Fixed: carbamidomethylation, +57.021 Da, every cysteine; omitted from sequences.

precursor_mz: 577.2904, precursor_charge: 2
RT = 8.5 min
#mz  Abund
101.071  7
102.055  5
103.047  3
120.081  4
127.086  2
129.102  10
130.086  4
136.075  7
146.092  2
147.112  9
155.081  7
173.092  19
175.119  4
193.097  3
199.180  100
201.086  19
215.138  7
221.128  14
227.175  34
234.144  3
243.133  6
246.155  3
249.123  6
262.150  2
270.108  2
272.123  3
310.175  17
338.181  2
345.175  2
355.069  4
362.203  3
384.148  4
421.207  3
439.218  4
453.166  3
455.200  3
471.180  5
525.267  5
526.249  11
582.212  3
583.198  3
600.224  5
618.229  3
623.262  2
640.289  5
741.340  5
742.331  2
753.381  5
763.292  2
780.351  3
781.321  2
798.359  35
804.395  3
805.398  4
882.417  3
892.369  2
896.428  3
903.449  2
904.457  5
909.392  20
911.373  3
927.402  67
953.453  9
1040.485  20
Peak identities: y1 (147.112), y2 (310.175), y3 (439.218), y4 (526.249), y5 (640.289), y6 (741.340), y7 (798.359), y8 (927.402), y9 (1040.485), b2 (227.175), y1-H2O (129.102), y1-NH3 (130.086), y3-H2O (421.207), y5-NH3 (623.262), y7-H2O (780.351), y8-H2O (909.392), y8-H2O^2 (455.200), a2 (199.180), internal LQ(deam)-CO (215.138), internal LQ(deam) (243.133), E immonium (102.055), Y immonium (136.075)
Proposed peptide: ILQ(deam)GTNSEYK
Estimated confidence: high, 99%
Not ruled out: none in contention
Neutral mass: 1152.566 Da
Order not fixed by the main ion series: none

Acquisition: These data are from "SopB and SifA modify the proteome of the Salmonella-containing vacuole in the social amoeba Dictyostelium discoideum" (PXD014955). Species in the dataset: Dictyostelium discoideum and Salmonella enterica subsp. enterica serovar Typhimurium str. 14028S. Sample details: fraction: gel slice 5. Proteolytic enzyme: trypsin. Mass spectrometer: Q Exactive. Fragmentation method: HCD.